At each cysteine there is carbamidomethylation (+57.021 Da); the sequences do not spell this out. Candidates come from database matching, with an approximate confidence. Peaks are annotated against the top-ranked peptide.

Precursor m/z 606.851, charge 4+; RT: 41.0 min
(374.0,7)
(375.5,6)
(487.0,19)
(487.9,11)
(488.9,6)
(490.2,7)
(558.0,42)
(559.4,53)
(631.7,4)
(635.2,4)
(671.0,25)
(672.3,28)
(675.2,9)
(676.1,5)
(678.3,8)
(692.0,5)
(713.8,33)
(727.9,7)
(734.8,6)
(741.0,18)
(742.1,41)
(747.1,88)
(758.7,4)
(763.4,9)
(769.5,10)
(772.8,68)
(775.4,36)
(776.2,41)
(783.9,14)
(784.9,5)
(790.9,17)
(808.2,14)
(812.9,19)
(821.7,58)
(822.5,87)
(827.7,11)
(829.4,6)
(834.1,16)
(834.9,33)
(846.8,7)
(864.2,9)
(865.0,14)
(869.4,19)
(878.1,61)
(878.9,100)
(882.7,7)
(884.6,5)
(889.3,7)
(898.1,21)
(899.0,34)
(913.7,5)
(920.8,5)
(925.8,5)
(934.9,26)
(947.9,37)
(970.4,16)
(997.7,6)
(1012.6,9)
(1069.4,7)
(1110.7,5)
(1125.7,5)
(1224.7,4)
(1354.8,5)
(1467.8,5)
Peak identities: 741.0 = y13 2+, 775.4 = y21 3+, 790.9 = y14 2+, 812.9 = b15-NH3 2+ or b15-H2O 2+, 821.7 = b15 2+, 834.1 = y15 2+, 869.4 = b16-NH3 2+ or b16-H2O 2+, 878.1 = b16 2+, 882.7 = y8, 898.1 = y16 2+, 934.9 = b17 2+, 947.9 = y17 2+, 970.4 = b18 2+, 997.7 = y9, 1069.4 = y19 2+, 1110.7 = y10, 1125.7 = b21 2+
Match: TSVDKVQSVVDRLDVLIALTPR (very strong, 99%)
Elemental formula: C106H186N30O34
Backbone bonds with an ion: 15 of 21
Observed mass: 2423.375 Da

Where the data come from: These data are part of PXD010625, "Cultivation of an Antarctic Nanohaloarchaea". Protein cleavage by trypsin. Analysis was carried out on Orbitrap Fusion Lumos. Low-resolution MS/MS; allow 0.5 m/z on fragment masses.